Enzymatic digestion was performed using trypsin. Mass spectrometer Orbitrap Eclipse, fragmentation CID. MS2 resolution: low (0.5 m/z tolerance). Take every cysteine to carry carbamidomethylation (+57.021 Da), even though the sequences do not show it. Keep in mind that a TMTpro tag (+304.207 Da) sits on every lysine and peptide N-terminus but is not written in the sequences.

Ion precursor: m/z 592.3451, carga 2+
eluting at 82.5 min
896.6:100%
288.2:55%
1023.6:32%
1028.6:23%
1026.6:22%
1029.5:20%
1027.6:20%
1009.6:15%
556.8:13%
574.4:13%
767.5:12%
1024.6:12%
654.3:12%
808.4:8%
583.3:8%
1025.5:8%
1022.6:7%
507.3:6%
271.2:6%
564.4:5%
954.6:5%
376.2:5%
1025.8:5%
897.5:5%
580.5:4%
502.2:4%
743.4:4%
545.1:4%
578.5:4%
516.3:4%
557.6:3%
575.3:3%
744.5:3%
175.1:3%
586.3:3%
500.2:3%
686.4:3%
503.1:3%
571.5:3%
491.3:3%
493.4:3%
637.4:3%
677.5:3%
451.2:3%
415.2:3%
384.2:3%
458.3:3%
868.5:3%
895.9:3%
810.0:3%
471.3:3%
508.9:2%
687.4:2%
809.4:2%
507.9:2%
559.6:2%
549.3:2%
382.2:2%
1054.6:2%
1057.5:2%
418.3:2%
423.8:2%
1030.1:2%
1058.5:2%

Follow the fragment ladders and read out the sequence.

The precursor is at m/z 592.3451, its charge is 2+, and its neutral mass is 1182.676 Da.

Starting from water plus a proton (19.018), the y series reads from the C-terminus:
y1 175.1: +156.1 = R
y2 288.2: +113.1 = L/I
y(n) 677.5: +389.3 = an unread stretch
y(n) 808.4: +130.9 = M
Last y ion to MH+: 375.3 = A with the terminal +304.21

b series (read from the N-terminus; start 1.007, a proton):
b1 376.2: +375.2 = A with the terminal +304.21
b2 507.3: +131.1 = M
b3 654.3: +147.0 = F
b4 767.5: +113.2 = L/I
b5 896.6: +129.1 = E
b6 1009.6: +113.0 = L/I
Spacing between the final b ion and MH+ minus water: 156.1 = R

Peptide match AMFIELR; calc. mass 1182.676 Da. The masses do not tell L from I, so that choice is not read from the ladders.

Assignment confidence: confident
What each peak is: 175.1 y1; 271.2 y2-NH3; 288.2 y2; 376.2 b1; 507.3 b2; 654.3 b3; 677.5 y5; 767.5 b4; 808.4 y6; 809.4 y6 isotope; 868.5 a5; 896.6 b5; 897.5 b5 isotope; 1009.6 b6